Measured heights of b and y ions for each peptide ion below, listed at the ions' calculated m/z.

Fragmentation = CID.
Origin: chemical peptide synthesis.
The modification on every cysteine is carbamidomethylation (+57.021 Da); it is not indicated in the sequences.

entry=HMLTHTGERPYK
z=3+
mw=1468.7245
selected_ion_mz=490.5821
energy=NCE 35
147.113 | 1 [y_1],
204.118 | 1 [y_3++],
242.123 | 1 [b_4++],
269.107 | 38 [b_2],
282.169 | 4 [y_4++],
310.652 | 22 [b_5++],
361.176 | 37 [b_6++],
375.201 | 3 [y_6++],
382.191 | 7 [b_3],
389.687 | 3 [b_7++],
407.229 | 7 [y_3],
425.725 | 27 [y_7++],
454.208 | 4 [b_8++],
483.238 | 5 [b_4],
494.254 | 2 [y_8++],
532.259 | 4 [b_9++],
544.778 | 17 [y_9++],
563.330 | 9 [y_4],
580.785 | 2 [b_10++],
601.320 | 90 [y_10++],
620.297 | 13 [b_5],
662.317 | 26 [b_11++],
666.840 | 100 [y_11++],
692.373 | 4 [y_5],
749.394 | 30 [y_6],
850.442 | 24 [y_7],
907.409 | 2 [b_8],
987.501 | 1 [y_8],
1063.510 | 1 [b_9],
1088.548 | 1 [y_9],
1201.632 | 1 [y_10]

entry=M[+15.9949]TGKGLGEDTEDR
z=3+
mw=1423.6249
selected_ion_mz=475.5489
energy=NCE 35
145.577 | 1 [y_2++],
175.119 | 11 [y_1],
210.098 | 1 [y_3++],
246.118 | 1 [b_5++],
249.090 | 13 [b_2],
260.622 | 13 [y_4++],
290.146 | 25 [y_2],
302.660 | 4 [b_6++],
318.135 | 16 [y_5++],
331.171 | 5 [b_7++],
382.656 | 4 [y_6++],
395.692 | 21 [b_8++],
411.167 | 8 [y_7++],
419.188 | 27 [y_3],
434.207 | 4 [b_4],
453.205 | 23 [b_9++],
467.709 | 4 [y_8++],
491.228 | 3 [b_5],
496.220 | 4 [y_9++],
503.729 | 8 [b_10++],
520.236 | 40 [y_4],
560.267 | 4 [y_10++],
568.250 | 7 [b_11++],
588.778 | 100 [y_11++],
604.312 | 9 [b_6],
625.764 | 7 [b_12++],
635.263 | 44 [y_5],
639.302 | 26 [y_12++],
661.334 | 4 [b_7],
764.306 | 5 [y_6],
790.376 | 8 [b_8],
821.327 | 8 [y_7],
905.403 | 1 [b_9],
934.411 | 1 [y_8],
991.433 | 1 [y_9],
1006.451 | 1 [b_10]

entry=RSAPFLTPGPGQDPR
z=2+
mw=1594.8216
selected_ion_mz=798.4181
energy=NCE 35
244.140 | 1 [b_2],
272.172 | 39 [y_2],
315.178 | 1 [b_3],
387.199 | 1 [y_3],
387.219 | 1 [b_7++],
412.206 | 1 [y_8++],
412.230 | 1 [b_4],
464.256 | 1 [b_9++],
512.782 | 1 [b_10++],
515.257 | 1 [y_4],
519.272 | 1 [y_10++],
541.293 | 1 [b_11++],
559.299 | 1 [b_5],
572.279 | 1 [y_5],
605.322 | 1 [b_12++],
641.333 | 1 [y_12++],
662.836 | 1 [b_13++],
669.331 | 1 [y_6],
672.383 | 1 [b_6],
711.362 | 1 [b_14++],
720.367 | 1 [y_14++],
726.353 | 1 [y_7],
773.430 | 2 [b_7],
823.406 | 1 [y_8],
870.483 | 1 [b_8],
924.453 | 1 [y_9],
927.505 | 1 [b_9],
1024.557 | 1 [b_10],
1037.537 | 1 [y_10],
1081.579 | 1 [b_11],
1184.606 | 1 [y_11],
1209.637 | 1 [b_12],
1281.659 | 1 [y_12],
1324.664 | 100 [b_13],
1352.696 | 1 [y_13],
1421.717 | 1 [b_14],
1439.728 | 1 [y_14]

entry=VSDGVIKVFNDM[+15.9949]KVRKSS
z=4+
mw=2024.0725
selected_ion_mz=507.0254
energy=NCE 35
159.764 | 1 [y_4+++],
161.092 | 1 [y_3++],
187.108 | 2 [b_2],
193.082 | 1 [y_2],
235.485 | 1 [y_6+++],
239.143 | 1 [y_4++],
288.677 | 1 [y_5++],
302.135 | 1 [b_3],
321.177 | 1 [y_3],
350.205 | 1 [b_7++],
352.724 | 1 [y_6++],
359.156 | 1 [b_4],
360.854 | 1 [y_9+++],
399.740 | 1 [b_8++],
409.877 | 1 [y_10+++],
426.242 | 5 [y_7++],
442.899 | 1 [y_11+++],
458.225 | 1 [b_5],
473.274 | 1 [b_9++],
483.755 | 1 [y_8++],
483.918 | 1 [b_13+++],
485.598 | 1 [y_12+++],
516.941 | 1 [b_14+++],
523.292 | 3 [y_13+++],
540.777 | 1 [y_9++],
556.315 | 2 [y_14+++],
568.975 | 1 [b_15+++],
571.309 | 1 [b_6],
587.809 | 1 [b_11++],
611.673 | 1 [b_16+++],
614.311 | 100 [y_10++],
663.845 | 3 [y_11++],
699.404 | 1 [b_7],
704.441 | 1 [y_6],
727.893 | 2 [y_12++],
774.908 | 1 [b_14++],
784.435 | 2 [y_13++],
798.472 | 1 [b_8],
833.969 | 1 [y_14++],
851.477 | 1 [y_7],
862.480 | 1 [y_15++],
917.006 | 1 [b_16++],
919.993 | 1 [y_16++],
945.540 | 1 [b_9],
960.522 | 1 [b_17++],
1059.583 | 1 [b_10],
1080.547 | 1 [y_9],
1227.615 | 1 [y_10]

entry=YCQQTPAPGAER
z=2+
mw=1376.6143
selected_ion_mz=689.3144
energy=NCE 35
304.162 | 2 [y_2],
324.101 | 12 [b_2],
349.185 | 1 [y_7++],
375.199 | 1 [y_3],
399.709 | 1 [y_8++],
432.220 | 2 [y_4],
452.160 | 6 [b_3],
527.767 | 2 [y_10++],
529.273 | 65 [y_5],
580.218 | 13 [b_4],
600.310 | 4 [y_6],
607.783 | 5 [y_11++],
681.266 | 24 [b_5],
697.363 | 100 [y_7],
778.319 | 1 [b_6],
798.410 | 34 [y_8],
849.356 | 23 [b_7],
926.469 | 13 [y_9],
946.409 | 1 [b_8],
1003.430 | 1 [b_9],
1054.528 | 17 [y_10],
1074.467 | 2 [b_10],
1203.510 | 3 [b_11],
1214.558 | 1 [y_11]

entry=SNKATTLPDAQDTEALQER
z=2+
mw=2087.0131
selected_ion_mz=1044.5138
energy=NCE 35
304.162 | 1 [y_2],
330.177 | 1 [b_3],
401.214 | 2 [b_4],
432.220 | 1 [y_3],
500.259 | 1 [b_10++],
502.262 | 2 [b_5],
545.262 | 1 [y_9++],
545.304 | 1 [y_4],
564.288 | 1 [b_11++],
603.310 | 2 [b_6],
616.341 | 4 [y_5],
621.802 | 1 [b_12++],
638.294 | 1 [y_11++],
672.326 | 1 [b_13++],
686.821 | 1 [y_12++],
716.394 | 15 [b_7],
736.847 | 1 [b_14++],
743.363 | 1 [y_13++],
745.384 | 1 [y_6],
813.446 | 1 [b_8],
844.410 | 1 [y_15++],
846.432 | 12 [y_7],
879.929 | 1 [y_16++],
892.937 | 1 [b_17++],
928.473 | 7 [b_9],
943.976 | 7 [y_17++],
957.458 | 1 [b_18++],
961.458 | 4 [y_8],
999.511 | 2 [b_10],
1000.998 | 1 [y_18++],
1089.517 | 3 [y_9],
1127.569 | 1 [b_11],
1160.554 | 19 [y_10],
1242.596 | 7 [b_12],
1275.581 | 3 [y_11],
1343.644 | 1 [b_13],
1372.634 | 100 [y_12],
1472.686 | 2 [b_14],
1485.718 | 11 [y_13],
1543.724 | 1 [b_15],
1586.766 | 7 [y_14],
1656.807 | 2 [b_16],
1687.813 | 7 [y_15],
1758.850 | 4 [y_16],
1784.866 | 1 [b_17],
1886.945 | 1 [y_17],
1913.909 | 1 [b_18]